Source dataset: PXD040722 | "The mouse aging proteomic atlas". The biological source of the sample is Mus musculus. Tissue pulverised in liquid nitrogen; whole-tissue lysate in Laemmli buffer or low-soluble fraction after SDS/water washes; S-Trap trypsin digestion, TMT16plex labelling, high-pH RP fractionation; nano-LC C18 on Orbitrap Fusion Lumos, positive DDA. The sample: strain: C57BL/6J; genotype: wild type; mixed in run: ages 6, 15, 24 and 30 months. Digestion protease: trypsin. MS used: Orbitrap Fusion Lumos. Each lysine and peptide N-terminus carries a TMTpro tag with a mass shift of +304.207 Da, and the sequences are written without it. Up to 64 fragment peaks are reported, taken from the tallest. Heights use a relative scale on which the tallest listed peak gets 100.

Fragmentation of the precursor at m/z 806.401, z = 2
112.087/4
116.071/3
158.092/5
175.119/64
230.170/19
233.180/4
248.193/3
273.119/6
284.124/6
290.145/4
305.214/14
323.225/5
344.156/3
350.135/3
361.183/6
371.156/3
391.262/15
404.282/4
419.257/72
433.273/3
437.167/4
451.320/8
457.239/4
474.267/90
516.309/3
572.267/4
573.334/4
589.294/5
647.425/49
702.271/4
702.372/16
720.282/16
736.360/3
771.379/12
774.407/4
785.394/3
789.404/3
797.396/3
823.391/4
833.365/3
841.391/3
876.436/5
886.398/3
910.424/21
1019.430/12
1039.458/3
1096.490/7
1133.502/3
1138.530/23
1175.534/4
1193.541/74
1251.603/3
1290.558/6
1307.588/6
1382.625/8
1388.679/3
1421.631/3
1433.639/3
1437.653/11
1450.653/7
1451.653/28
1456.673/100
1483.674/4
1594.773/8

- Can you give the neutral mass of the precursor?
  1610.787 Da, the result of (m/z minus 1.00728) times 2.

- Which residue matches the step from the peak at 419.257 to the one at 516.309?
  The distance between the peaks is 97.052, which fits the residue mass of proline (P), 97.053.

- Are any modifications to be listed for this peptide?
  No, nothing to report.

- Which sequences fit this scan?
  {"NPGESSFDLADR": 0.99}

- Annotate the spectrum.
  imm. R-NH3 112.087; y1-NH3 158.092; y1 175.119; y2-NH3 273.119; internal-PGE 284.124; y2 290.145; tag ion 305.214; y3-NH3 344.156; internal-SFD 350.135; y3 361.183; internal-PGES 371.156; a1 391.262; b1 419.257; internal-SSFD 437.167; y4-NH3 457.239; y4 474.267; b2 516.309; y5-NH3 572.267; b3 573.334; y5 589.294; b4 702.372; y6 736.360; b5 789.404; precursor-H2O²⁺ 797.396; y7 823.391; b6 876.436; y8 910.424; y9 1039.458; y10 1096.490; b8 1138.530; y11-H2O 1175.534; y11 1193.541

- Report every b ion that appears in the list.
  b1, b2, b3, b4, b5, b6 and b8.

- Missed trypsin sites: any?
  None present.

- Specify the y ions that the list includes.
  y1, y2, y3, y4, y5, y6, y7, y8, y9, y10 and y11.